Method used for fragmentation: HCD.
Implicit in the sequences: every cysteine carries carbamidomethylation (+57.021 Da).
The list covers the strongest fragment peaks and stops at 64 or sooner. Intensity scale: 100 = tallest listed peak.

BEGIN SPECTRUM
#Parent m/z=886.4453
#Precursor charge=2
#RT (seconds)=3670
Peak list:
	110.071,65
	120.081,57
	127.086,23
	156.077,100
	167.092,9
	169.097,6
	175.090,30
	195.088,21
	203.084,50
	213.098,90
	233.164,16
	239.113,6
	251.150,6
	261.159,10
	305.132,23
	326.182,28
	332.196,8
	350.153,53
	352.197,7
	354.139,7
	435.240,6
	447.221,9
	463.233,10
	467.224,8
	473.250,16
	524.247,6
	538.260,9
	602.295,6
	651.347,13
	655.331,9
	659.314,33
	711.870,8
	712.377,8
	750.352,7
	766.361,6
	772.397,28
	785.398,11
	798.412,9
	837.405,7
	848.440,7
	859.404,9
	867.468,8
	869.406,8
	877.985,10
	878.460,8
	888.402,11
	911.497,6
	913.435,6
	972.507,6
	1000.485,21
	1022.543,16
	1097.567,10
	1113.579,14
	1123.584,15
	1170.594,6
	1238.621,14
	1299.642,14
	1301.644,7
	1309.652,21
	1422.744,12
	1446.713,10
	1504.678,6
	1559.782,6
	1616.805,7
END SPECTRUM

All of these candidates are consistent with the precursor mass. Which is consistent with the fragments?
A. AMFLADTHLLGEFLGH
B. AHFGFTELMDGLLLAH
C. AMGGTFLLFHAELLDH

A fits best.

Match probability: 99%
Fragment ions: 156.077: y1, 213.098: y2, 110.071: immonium H, 120.081: immonium F, 350.153: b3, 203.084: b2, 659.314: y6, 175.090: a2, 326.182: y3, 772.397: y7, 1000.485: b9, 1309.652: y12, 195.088: y2-H2O, 233.164: int. FL-CO, 473.250: y4, 1022.543: y9, 1123.584: y10, 1113.579: b10, 1299.642: b12, 1238.621: y11, 1422.744: y13, 785.398: y14 2+, 463.233: b4, 1446.713: b13, 261.159: int. FL, 447.221: int. FLAD, 655.331: y12 2+, 712.377: y13 2+ 13C, 711.870: y13 2+, 869.406: b8-H2O, 867.468: y8-H2O, 332.196: int. FLA, 467.224: int. DTHL, 352.197: int. THL, 1616.805: b15, 354.139: int. DTH, 750.352: b7, 435.240: a4, 251.150: int. HL, 1559.782: b14, 239.113: int. TH, 602.295: y5, 1170.594: b11